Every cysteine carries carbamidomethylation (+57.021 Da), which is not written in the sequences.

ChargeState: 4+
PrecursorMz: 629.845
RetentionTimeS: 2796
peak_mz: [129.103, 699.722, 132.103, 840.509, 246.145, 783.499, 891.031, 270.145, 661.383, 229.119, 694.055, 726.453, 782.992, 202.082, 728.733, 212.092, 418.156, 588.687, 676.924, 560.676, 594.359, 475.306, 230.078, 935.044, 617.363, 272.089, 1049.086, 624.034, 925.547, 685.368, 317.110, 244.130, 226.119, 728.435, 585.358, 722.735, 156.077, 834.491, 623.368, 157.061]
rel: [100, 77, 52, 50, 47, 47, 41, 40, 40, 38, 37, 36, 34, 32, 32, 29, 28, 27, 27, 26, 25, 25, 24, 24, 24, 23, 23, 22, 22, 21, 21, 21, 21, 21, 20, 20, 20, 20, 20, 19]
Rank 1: DKKVKEPKTKVAVLDTSNDSSNL 99%
Mods: none
Calculated mass: 2515.3493 Da
Bond coverage: 13 of 22
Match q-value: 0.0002
Protein match: Protein 4.1 homolog isoform X1 (LOC113494423, A0A7E5VJS5)
Species: Trichoplusia ni
Observed mass: 2515.351 Da
Peaks accounted for: 132.103 [y1], 246.145 [y2], 244.130 [b2], 728.435 [b6], 676.924 [b12 2+], 726.453 [b13 2+], 782.992 [b14 2+], 840.509 [b15 2+], 560.676 [b15 3+], 891.031 [b16 2+], 594.359 [b16 3+], 623.368 [b17 3+], 661.383 [b18 3+], 1049.086 [b19 2+], 699.722 [b19 3+], 728.733 [b20 3+], 229.119 [y2-NH3], 226.119 [b2-H2O], 925.547 [b17-H2O 2+], 202.082 [internal SN], 230.078 [internal ND], 317.110 [internal SND], 418.156 [internal DTSN], 783.499 [b14 2+ isotope]

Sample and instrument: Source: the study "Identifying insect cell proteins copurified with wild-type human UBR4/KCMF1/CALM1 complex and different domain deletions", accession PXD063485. Organism: Trichoplusia ni. The sample: strain: High Five cells; material: purified recombinant human UBR4/KCMF1/CALM1 complex with copurified insect proteins; extract: HisTrap affinity and size-exclusion purification. The proteins were cleaved with Asp-N. Instrument: Orbitrap Exploris 480 (fragmentation by HCD).